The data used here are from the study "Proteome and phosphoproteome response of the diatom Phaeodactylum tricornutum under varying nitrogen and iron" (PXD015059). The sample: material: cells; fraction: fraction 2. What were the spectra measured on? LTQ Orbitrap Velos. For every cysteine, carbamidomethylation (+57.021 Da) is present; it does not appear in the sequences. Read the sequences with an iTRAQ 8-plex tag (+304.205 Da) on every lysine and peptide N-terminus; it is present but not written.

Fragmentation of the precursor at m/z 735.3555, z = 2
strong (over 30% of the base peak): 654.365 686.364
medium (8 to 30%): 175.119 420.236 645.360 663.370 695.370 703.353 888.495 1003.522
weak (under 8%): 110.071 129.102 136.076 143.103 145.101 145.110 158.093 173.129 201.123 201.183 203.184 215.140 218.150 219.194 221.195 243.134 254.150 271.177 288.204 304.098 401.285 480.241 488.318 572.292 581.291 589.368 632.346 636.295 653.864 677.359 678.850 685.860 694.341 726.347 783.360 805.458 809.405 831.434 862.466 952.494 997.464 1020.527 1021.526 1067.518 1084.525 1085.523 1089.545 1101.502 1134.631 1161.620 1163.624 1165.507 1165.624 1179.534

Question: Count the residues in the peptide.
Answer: 9 residues in total.

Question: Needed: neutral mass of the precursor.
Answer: Using (m/z − 1.00728) × 2, the mass is 1468.696 Da.

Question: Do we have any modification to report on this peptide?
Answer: Yes, it bears oxidation on M2 and phosphorylation on S3.

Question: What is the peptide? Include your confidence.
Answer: DM[Oxidation]S[Phospho]FTSLLR
Chance of being right: 95%

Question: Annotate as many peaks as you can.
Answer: [(158.093, "y1-NH3"), (175.119, "y1"), (271.177, "y2-NH3"), (288.204, "y2"), (401.285, "y3"), (420.236, "b1"), (488.318, "y4"), (589.368, "y5"), (636.295, "b3-H3PO4"), (686.364, "parent-H3PO4²⁺"), (703.353, "parent-CH4SO²⁺"), (726.347, "parent-H2O²⁺"), (783.360, "b4-H3PO4"), (805.458, "y7-H3PO4"), (952.494, "y8-H3PO4"), (1084.525, "b7-H3PO4"), (1085.523, "b7-H3PO4 M+1")]

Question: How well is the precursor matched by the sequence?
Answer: The error is +1.7 ppm, given a calculated m/z of 735.3543.

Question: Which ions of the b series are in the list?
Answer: b1.